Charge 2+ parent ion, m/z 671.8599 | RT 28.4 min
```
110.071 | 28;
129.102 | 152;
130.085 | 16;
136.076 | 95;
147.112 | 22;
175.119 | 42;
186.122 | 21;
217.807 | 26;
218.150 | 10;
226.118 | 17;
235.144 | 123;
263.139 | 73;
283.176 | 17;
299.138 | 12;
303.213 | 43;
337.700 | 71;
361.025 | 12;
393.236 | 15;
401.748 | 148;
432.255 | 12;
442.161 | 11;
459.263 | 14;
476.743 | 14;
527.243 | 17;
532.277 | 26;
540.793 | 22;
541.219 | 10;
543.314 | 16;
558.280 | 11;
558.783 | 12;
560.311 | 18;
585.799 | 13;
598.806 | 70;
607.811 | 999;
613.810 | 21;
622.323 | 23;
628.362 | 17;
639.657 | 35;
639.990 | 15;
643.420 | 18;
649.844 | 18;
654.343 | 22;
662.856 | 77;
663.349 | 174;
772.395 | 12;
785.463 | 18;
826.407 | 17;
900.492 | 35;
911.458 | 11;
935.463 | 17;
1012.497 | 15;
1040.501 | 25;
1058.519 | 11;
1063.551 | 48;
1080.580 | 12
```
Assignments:
| m/z | ion |
|---|---|
| 147.112 | y1 |
| 303.213 | y2 |
| 432.255 | y3 |
| 401.748 | y6++ |
| 459.263 | y7++ |
| 1080.580 | y8 |
| 540.793 | y8++ |
| 622.323 | y9++ |
| 263.139 | b2 |
| 911.458 | b7 |
| 1040.501 | b8 |
| 598.806 | b9++ |
| 129.102 | y1-H2O |
| 130.085 | y1-NH3 |
| 785.463 | y6-NH3 |
| 393.236 | y6-NH3++ |
| 900.492 | y7-NH3 |
| 1063.551 | y8-NH3 |
| 532.277 | y8-NH3++ |
| 613.810 | y9-NH3++ |
| 235.144 | a2 |
| 662.856 | precursor-H2O++ |
| 663.349 | precursor-NH3++ |
| 442.161 | int. YYD |
| 136.076 | Y immonium |
Top hit: VYYDLTRERK
Confidence: 0.99
Molecular formula: C60H95N17O18; Error: +0.9 ppm; Bond coverage: 7 of 9; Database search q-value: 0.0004; Protein: 2-oxoglutarate dehydrogenase complex component E1 (Ogdh, Q60597); Position in protein: 908-917; Taxon: Mus musculus; Measured neutral mass: 1341.705 Da; Stretches of unproven order: L5-R7

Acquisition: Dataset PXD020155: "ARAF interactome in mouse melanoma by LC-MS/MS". The origin of the sample is Mus musculus. The study asks which proteins bind ARAF in NRAS-mutated mouse melanoma cells. Endogenous ARAF was immunoprecipitated from ARAF-only cells (BRAF and CRAF double knockout, 5 replicates) and from control cells with shRNA knockdown of ARAF (4 replicates). The immune complexes were compared by label-free quantitative LC-MS/MS. Protein cleavage by trypsin. Fragmentation was carried out by HCD, with Q Exactive HF-X as the instrument.